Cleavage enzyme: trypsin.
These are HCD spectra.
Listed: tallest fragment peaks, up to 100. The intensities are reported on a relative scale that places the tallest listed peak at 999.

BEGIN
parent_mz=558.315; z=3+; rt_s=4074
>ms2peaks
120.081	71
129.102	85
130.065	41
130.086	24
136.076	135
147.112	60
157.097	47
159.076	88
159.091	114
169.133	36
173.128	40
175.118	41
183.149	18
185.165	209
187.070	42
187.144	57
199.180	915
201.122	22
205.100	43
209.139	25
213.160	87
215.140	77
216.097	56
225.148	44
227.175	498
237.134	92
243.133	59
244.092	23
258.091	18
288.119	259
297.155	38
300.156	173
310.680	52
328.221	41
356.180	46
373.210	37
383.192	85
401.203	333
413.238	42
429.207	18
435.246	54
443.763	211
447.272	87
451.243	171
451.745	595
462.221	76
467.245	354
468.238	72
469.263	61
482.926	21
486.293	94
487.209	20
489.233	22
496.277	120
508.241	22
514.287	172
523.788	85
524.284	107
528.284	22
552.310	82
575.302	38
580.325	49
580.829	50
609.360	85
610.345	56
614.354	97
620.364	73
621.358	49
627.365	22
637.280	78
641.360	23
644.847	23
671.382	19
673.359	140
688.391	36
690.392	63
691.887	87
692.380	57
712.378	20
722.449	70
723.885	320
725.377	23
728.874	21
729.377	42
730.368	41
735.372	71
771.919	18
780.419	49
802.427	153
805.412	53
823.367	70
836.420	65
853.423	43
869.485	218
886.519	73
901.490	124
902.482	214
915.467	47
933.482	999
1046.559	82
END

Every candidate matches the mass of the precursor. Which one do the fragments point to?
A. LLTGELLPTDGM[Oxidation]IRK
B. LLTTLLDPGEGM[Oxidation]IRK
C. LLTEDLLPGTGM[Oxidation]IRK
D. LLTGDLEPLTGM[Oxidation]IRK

Result: A, LLTGELLPTDGM[Oxidation]IRK. Per candidate, the matched b and y ions number 18 for A, 8 for B, 8 for C and 9 for D.

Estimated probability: 99%
Identified fragments: 129.102 [y1-18] | 130.086 [y1-17] | 147.112 [y1] | 159.076 [internal TG] | 187.070 [internal GE] | 187.144 [internal LT-28] | 199.180 [a2] | 215.140 [internal LT] | 227.175 [b2] | 243.133 [internal EL] | 288.119 [internal TGE] | 300.156 [internal GEL] | 310.680 [y5^2+] | 328.221 [b3] | 401.203 [internal LTGE] | 413.238 [internal GELL] | 435.246 [y8-64^2+] | 467.245 [y8^2+] | 482.926 [y13^3+] | 486.293 [a5] | 496.277 [b5-18] | 514.287 [b5] | 523.788 [y9^2+] | 552.310 [p-18^3+] | 580.325 [y10^2+] | 580.829 [y10^2+ 13C] | 609.360 [b6-18] | 620.364 [y5] | 627.365 [b6] | 641.360 [y12-64^2+] | 644.847 [y11^2+] | 671.382 [y6-64] | 673.359 [y12^2+] | 691.887 [y13-64^2+] | 722.449 [b7-18] | 723.885 [y13^2+] | 735.372 [y6] | 771.919 [y14-17^2+] | 780.419 [y14^2+] | 836.420 [y7] | 869.485 [y8-64] | 915.467 [y8-18] | 933.482 [y8] | 1046.559 [y9]